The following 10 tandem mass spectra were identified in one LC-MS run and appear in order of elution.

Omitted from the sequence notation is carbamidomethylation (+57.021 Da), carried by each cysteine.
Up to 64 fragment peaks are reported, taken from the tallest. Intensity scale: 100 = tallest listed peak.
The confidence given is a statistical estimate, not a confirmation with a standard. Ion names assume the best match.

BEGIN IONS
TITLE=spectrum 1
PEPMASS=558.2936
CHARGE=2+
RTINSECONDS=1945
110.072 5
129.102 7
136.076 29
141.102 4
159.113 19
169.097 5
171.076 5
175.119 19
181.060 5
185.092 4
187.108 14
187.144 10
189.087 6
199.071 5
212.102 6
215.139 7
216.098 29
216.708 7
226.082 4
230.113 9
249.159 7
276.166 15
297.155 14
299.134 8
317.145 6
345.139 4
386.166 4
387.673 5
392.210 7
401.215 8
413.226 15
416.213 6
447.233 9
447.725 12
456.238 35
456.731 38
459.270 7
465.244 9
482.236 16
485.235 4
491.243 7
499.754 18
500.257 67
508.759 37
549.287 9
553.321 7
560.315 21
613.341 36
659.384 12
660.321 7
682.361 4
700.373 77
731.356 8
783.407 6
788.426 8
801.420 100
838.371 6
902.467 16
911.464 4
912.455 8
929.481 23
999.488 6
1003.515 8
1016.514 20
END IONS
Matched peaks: y1+ +R 175.119, y2+ +T 276.166, y3+ +H 413.226, y4+ +S 500.257, y5+ +I 613.341, y6+ +S 700.373, y7+ +T 801.420, y7++ 401.215, y8+ +Q 929.481, y8++ 465.244, y9+ +S 1016.514, y9++ 508.759, b2+ +VS 187.108, b4+ +QT 416.213, y6-H2O+ 682.361, y7-H2O+ 783.407, y7-H2O++ 392.210, y8-H2O+ 911.464, y8-NH3+ 912.455, y8-H2O++ 456.238, y8-NH3++ 456.731, y9-NH3+ 999.488, y9-H2O++ 499.754, b2-H2O+ 169.097, b3-H2O+ 297.155, b5-H2O+ 485.235, a2+ 159.113, parent-H2O++ 549.287, internal TS-H2O 171.076, internal TS 189.087, internal QT-H2O 212.102, internal SQ 216.098, internal QT 230.113, internal SQT-H2O 299.134, internal SQT 317.145, immonium H 110.072
Proposed peptide: VSQTSISHTR
Posterior probability: 0.99

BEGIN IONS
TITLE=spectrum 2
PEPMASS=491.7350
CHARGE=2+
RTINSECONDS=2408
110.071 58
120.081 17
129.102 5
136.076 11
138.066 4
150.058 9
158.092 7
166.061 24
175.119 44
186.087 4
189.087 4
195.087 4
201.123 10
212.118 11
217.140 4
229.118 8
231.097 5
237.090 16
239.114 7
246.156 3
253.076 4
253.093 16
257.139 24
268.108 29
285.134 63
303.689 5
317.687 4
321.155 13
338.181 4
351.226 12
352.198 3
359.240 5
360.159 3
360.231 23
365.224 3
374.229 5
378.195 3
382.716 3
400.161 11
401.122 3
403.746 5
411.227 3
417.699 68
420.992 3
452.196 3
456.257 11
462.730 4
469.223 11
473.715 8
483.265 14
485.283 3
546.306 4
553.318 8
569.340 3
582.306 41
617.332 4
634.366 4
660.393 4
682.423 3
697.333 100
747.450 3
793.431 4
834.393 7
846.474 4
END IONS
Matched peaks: y1+ +R 175.119, y2+ +Y 338.181, y3+ +M 469.223, y4+ +L 582.306, y5+ +D 697.333, y6+ +H 834.393, y6++ 417.699, b2+ +FH 285.134, b3+ +D 400.161, y1-NH3+ 158.092, y2-NH3+ 321.155, y3-NH3+ 452.196, a2+ 257.139, internal DL-CO 201.123, internal DL 229.118, internal HD 253.093, internal DLM 360.159, immonium H 110.071, immonium F 120.081, immonium Y 136.076
Proposed peptide: FHDLMYR selected as M+1
Posterior probability: 0.99

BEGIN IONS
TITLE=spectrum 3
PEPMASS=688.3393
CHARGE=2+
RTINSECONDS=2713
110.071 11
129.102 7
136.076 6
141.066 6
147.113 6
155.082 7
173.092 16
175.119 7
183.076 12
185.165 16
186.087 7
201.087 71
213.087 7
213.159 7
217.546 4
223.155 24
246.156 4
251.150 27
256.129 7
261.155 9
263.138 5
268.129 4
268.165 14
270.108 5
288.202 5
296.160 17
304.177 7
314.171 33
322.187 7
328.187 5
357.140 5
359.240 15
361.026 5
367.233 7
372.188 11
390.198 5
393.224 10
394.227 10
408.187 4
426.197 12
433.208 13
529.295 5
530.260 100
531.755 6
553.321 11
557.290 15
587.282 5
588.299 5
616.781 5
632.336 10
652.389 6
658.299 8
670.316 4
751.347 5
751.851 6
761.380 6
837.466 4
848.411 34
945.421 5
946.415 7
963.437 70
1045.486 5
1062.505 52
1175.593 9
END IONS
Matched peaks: y1+ +K 147.113, y2+ +N 261.155, y3+ +E 390.198, y4+ +K(gg) 632.336, y5+ +E 761.380, y6+ +S 848.411, y7+ +D 963.437, y8+ +V 1062.505, y8++ 531.755, y9+ +I 1175.593, y9++ 588.299, b2+ +EA 201.087, b3+ +I 314.171, y1-H2O+ 129.102, y3-H2O+ 372.188, y7-H2O+ 945.421, y7-NH3+ 946.415, y8-NH3+ 1045.486, b2-H2O+ 183.076, b3-H2O+ 296.160, a2+ 173.092, internal IV-CO 185.165, internal IV 213.159, internal IVD 328.187
Proposed peptide: EAIVDSEK(gg)ENK
Posterior probability: 0.99

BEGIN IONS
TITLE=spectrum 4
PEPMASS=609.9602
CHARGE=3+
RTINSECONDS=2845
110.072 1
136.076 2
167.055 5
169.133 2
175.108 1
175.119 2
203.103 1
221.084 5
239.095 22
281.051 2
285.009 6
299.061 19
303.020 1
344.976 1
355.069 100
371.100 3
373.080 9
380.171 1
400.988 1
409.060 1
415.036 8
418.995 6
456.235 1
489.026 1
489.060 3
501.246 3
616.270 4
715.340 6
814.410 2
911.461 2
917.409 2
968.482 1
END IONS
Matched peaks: y1+ +R 175.119, y3+ +YY 501.246, y4+ +D 616.270, y5+ +V 715.340, y6+ +V 814.410, y7+ +P 911.461, y7++ 456.235, y8+ +G 968.482, b2+ +TT 203.103, b6++ 380.171, b8+ +TG 917.409, a2+ 175.108, immonium H 110.072, immonium Y 136.076
Proposed peptide: TTYHQQTGPVVDYYR
Posterior probability: 0.90

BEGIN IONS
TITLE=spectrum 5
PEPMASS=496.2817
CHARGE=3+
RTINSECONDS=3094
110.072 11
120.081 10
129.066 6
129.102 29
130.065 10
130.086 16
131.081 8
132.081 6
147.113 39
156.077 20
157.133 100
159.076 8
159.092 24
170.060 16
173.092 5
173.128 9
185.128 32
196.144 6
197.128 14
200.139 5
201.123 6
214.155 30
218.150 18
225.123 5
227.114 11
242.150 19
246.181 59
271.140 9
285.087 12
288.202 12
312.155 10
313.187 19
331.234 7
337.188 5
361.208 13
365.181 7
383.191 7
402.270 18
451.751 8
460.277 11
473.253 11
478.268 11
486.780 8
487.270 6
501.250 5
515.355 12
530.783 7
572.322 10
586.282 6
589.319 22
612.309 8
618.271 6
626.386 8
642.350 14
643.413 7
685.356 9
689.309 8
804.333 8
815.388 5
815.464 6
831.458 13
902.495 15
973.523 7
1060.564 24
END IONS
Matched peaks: y1+ +K 147.113, y2+ +V 246.181, y3+ +D 361.208, y4+ +V 460.277, y5+ +E 589.319, y6+ +K(gg) 831.458, y7+ +A 902.495, y7++ 451.751, y8+ +A 973.523, y8++ 487.270, y9+ +S 1060.564, y9++ 530.783, b2+ +AL 185.128, b3+ +Q 313.187, y1-H2O+ 129.102, y1-NH3+ 130.086, y8-H2O++ 478.268, y11-H2O++ 642.350, a2+ 157.133, internal SA-CO 131.081, internal SA 159.076, internal IS-CO 173.128, internal IS 201.123, internal LQ-CO 214.155, internal LQ 242.150, internal K(gg)EVD 586.282
Proposed peptide: ALQISAAK(gg)EVDVK selected as M+1
Posterior probability: 0.99

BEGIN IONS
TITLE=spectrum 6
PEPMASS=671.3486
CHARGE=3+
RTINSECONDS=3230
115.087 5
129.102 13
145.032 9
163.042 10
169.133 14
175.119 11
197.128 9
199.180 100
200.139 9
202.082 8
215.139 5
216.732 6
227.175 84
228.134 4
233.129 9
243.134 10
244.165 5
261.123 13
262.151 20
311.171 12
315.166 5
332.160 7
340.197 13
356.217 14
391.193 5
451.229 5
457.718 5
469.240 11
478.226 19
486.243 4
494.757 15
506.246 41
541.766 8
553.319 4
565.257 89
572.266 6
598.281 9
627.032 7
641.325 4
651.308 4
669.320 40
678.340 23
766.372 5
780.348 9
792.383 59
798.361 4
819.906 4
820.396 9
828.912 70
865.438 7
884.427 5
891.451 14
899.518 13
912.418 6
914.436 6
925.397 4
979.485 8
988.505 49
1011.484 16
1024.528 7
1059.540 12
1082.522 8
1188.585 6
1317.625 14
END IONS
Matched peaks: y1+ +R 175.119, y2+ +S 262.151, y3+ +E 391.193, y4+ +S 478.226, y5+ +S 565.257, y6+ +I 678.340, y7+ +N 792.383, y8+ +V 891.451, y9+ +P 988.505, y9++ 494.757, y10+ +A 1059.540, y11+ +E 1188.585, y12+ +E 1317.625, y14++ +PK(gg) 828.912, b2+ +IL 227.175, b3+ +E 356.217, b8+ 1024.528, y9-NH3++ 486.243, y14-H2O++ 819.906, y14-NH3++ 820.396, y15-H2O++ 884.427, a2+ 199.180, internal PV-CO 169.133, internal PV 197.128, internal NI-CO 200.139, internal LE-CO 215.139, internal NI 228.134, internal LE 243.134, internal PVN 311.171, internal NIS 315.166, internal PK(gg) 340.197, internal EPK(gg)-H2O 451.229, internal EPK(gg) 469.240, internal K(gg)EEA 572.266, internal EPK(gg)E 598.281, internal PK(gg)EEA 669.320, internal PK(gg)EEAP 766.372
Proposed peptide: ILEPK(gg)EEAPVNISSESR
Posterior probability: 0.99

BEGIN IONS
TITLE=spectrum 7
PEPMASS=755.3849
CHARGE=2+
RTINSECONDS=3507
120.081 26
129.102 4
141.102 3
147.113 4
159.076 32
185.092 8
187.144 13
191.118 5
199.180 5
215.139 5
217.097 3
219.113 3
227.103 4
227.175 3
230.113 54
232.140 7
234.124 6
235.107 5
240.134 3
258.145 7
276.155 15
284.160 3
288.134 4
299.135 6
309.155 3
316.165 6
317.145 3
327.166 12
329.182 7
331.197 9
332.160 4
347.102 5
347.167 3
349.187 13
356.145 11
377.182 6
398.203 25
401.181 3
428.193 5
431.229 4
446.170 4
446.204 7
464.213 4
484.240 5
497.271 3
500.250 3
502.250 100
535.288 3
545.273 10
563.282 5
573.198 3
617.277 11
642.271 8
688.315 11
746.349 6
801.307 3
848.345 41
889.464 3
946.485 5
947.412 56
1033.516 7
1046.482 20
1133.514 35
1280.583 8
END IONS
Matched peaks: y1+ +K 147.113, y3+ +PS 331.197, y9+ 889.464, y10+ +G 946.485, y11+ +S 1033.516, b2+ +TI 215.139, b3+ +N 329.182, b5+ +FS 563.282, y1-H2O+ 129.102, b5-H2O+ 545.273, a2+ 187.144, a5+ 535.288, immonium F 120.081
Proposed peptide: TINFSGPSSSSLPSK selected as M+1
Posterior probability: 0.85

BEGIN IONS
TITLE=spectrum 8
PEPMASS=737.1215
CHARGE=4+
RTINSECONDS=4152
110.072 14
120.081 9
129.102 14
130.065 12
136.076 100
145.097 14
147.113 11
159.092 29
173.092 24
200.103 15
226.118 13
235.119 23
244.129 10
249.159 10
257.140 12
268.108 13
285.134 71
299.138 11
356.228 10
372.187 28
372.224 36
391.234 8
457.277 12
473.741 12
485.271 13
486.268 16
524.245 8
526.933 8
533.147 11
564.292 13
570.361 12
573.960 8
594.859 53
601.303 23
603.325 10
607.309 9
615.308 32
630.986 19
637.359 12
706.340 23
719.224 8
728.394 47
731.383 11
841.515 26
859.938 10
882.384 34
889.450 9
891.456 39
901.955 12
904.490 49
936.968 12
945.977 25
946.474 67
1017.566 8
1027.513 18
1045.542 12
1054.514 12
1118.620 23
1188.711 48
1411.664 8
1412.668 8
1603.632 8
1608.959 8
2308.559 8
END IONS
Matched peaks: y1+ +K 147.113, y3+ +PQ 372.224, y4+ +N 486.268, y5+ +E 615.308, y6+ +I 728.394, y7+ +Y 891.456, y8+ +Y 1054.514, b5+ 524.245, b13+ 1411.664, b13++ 706.340, b16++ +PPI 859.938, b17+++ +T 607.309, b18++ +A 945.977, b18+++ 630.986, b19++ +Y 1027.513, y1-H2O+ 129.102, b17-NH3++ 901.955, b18-H2O++ 936.968, immonium H 110.072, immonium Y 136.076, b18++ M+1 946.474, b13+ M+1 1412.668
Proposed peptide: GDTHLAVEQVSHHPPITAYYIENPQK selected as M+1
Posterior probability: 0.90

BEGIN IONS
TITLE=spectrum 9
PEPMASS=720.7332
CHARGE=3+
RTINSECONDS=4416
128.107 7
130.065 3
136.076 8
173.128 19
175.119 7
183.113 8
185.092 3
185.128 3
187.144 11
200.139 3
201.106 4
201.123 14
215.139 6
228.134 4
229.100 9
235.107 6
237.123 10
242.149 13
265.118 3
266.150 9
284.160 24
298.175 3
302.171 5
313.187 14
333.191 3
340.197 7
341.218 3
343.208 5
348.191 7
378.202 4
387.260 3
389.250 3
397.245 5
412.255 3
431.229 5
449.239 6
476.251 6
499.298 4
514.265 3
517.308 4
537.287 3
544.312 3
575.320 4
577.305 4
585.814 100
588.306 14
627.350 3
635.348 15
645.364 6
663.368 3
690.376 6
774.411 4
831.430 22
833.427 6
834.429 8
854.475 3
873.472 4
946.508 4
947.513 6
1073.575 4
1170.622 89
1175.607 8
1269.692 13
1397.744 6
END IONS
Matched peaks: y1+ +R 175.119, y3+ +TL 389.250, y4+ +Q 517.308, y5+ +Q 645.364, y6+ +E 774.411, y7+ +G 831.430, y8+ +K(gg) 1073.575, y8++ 537.287, y9+ +P 1170.622, y9++ 585.814, y10+ +V 1269.692, y10++ 635.348, y11+ +Q 1397.744, b2+ +VT 201.123, b3+ +T 302.171, y4-H2O+ 499.298, y5-H2O+ 627.350, y9-NH3++ 577.305, y11-H2O++ 690.376, b2-H2O+ 183.113, b3-H2O+ 284.160, b4-H2O+ 397.245, b8-NH3+ 873.472, a2+ 173.128, internal AL 185.128, internal TL-CO 187.144, internal QV-CO 200.139, internal TL 215.139, internal QV 228.134, internal YA 235.107, internal LQ 242.149, internal ALQ 313.187, internal PK(gg) 340.197, internal LQV 341.218, internal LYA 348.191, internal TLY 378.202, internal ALQV 412.255, internal TLYA 449.239, internal YALQ 476.251, immonium Y 136.076
Proposed peptide: VTTLYALQVPK(gg)GEQQTLR selected as M+1
Posterior probability: 0.99

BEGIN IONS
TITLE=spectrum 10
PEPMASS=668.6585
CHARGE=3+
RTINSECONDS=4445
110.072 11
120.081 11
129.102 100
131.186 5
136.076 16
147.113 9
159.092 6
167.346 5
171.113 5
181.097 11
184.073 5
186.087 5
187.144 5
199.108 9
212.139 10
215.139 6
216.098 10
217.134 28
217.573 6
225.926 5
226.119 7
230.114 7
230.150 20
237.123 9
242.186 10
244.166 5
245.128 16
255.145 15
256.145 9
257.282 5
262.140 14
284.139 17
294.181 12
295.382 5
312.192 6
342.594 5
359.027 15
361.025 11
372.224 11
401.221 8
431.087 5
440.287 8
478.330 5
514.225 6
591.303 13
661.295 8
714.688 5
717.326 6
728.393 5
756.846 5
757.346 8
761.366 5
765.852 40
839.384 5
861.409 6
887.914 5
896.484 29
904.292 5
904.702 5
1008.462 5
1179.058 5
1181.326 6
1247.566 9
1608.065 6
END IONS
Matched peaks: y1+ +K 147.113, y2+ +D 262.140, y4+ +HN(deam) 514.225, y5+ +F 661.295, y7+ +SL 861.409, y11+ 1247.566, y12++ +W 717.326, y13++ +P 765.852, y14++ +F 839.384, y15++ +P 887.914, b2+ +TK 230.150, y1-H2O+ 129.102, y6-NH3+ 757.346, y13-H2O++ 756.846, b2-H2O+ 212.139, immonium H 110.072, immonium F 120.081, immonium W 159.092
Proposed peptide: TKPFPWSGNQSLFHN(deam)DK
Posterior probability: 0.98

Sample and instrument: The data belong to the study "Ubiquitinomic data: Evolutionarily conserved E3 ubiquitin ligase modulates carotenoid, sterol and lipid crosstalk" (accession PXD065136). Species: Phaffia rhodozyma. The sample: strain: CBS 6938; material: cells; time: 12 h culture; extract: K-ε-GG ubiquitin remnant peptide enrichment. The protein sample was treated with trypsin for digestion. Spectra were recorded on Q Exactive HF-X using HCD fragmentation.